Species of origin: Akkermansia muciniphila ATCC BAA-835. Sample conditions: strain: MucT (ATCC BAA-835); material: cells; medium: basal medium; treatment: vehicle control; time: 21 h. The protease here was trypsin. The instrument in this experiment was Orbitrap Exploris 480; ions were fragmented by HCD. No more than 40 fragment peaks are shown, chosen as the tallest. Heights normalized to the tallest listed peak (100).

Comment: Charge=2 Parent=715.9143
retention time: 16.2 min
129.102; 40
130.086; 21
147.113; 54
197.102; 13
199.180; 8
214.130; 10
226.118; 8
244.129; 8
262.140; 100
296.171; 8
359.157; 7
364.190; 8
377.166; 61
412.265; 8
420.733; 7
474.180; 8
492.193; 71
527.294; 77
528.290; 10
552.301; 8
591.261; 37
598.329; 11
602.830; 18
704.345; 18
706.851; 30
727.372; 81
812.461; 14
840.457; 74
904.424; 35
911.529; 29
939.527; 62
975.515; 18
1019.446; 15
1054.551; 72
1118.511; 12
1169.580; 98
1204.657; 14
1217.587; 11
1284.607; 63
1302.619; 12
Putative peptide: LLTKDSVEEKIR, 90%
Modifications: none; Calculated monoisotopic mass: 1429.8140 Da; Precursor mass error: +0.0 ppm; From protein: Non-specific serine/threonine protein kinase (Amuc_1769, B2UMN1); Residues: 1120-1131; Precursor neutral mass: 1429.814 Da
Fragment annotation: 975.515 y8 | 552.301 y9^2 | 1204.657 y10 | 602.830 y10^2 | 199.180 a2
Another precursor seems to contribute: GRVVDAEIVDDDK [z=2] - 147.113 y1 | 214.130 b2 | 262.140 y2 | 377.166 y3 | 412.265 b4 | 492.193 y4 | 527.294 b5 | 591.261 y5 | 598.329 b6 | 704.345 y6 | 727.372 b7 | 840.457 b8 | 904.424 y8 | 939.527 b9 | 1019.446 y9 | 1054.551 b10 | 1169.580 b11 | 1217.587 y11 | 1284.607 b12